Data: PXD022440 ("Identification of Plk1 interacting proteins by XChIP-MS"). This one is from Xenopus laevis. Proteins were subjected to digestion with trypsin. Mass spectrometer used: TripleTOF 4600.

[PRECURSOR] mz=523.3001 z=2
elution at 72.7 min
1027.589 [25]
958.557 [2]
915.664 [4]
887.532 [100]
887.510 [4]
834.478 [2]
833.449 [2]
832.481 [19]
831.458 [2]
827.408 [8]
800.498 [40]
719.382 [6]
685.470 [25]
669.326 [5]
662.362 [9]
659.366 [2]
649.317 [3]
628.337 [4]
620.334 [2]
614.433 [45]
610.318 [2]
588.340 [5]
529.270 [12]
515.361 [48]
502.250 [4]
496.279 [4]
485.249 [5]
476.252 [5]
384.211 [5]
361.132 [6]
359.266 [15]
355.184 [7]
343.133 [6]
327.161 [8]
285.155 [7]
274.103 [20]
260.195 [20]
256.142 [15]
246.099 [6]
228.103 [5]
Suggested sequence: SASDAVGVVLK
Match confidence: secure, 99%
Modifications: none
Formula: C45H80N12O16
Theoretical neutral mass: 1044.5815 Da
Mass error: +3.9 ppm
Matched intensity: 44%
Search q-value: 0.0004
Residues the ladder does not order: G7-V8, L10-K11
Annotated peaks: 260.20 is y2, 274.10 is ASD internal, 359.27 is y3, 361.13 is b4, 515.36 is y5, 614.43 is y6, 669.33 is b8-H2O, 685.47 is y7, 800.50 is y8, 887.51 is y9, 958.56 is y10